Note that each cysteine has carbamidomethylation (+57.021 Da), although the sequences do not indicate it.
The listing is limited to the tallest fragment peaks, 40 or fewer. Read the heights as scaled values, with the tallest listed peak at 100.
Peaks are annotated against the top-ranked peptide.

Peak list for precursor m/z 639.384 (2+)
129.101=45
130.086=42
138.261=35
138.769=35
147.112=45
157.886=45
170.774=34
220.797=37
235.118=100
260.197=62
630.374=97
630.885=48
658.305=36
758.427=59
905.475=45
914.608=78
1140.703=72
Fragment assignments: {"147.11": "y1", "260.20": "y2", "914.61": "y8", "1140.70": "y10", "235.12": "b2", "758.43": "b7", "905.48": "b8", "129.10": "y1-H2O", "130.09": "y1-NH3", "630.37": "parent-H2O^2+"}
Interpretation: HPEPALLFLLK
P(correct): 99%
Alternatives: none found
Modified residues: none
Chemical formula: C63H100N14O14
Share of listed intensity explained: 70%
Backbone bonds with an ion: 7 of 10
Protein: MSP domain-containing protein (CELE_R05F9.9, Q21745)
Taxon: Caenorhabditis elegans

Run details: The sample comes from Caenorhabditis elegans. Sample conditions: material: embryos; treatment: heat stress (26 °C); extract: GFP-Trap immunoprecipitation. Cleaved with trypsin. Data were collected with HCD fragmentation on Orbitrap Exploris 480.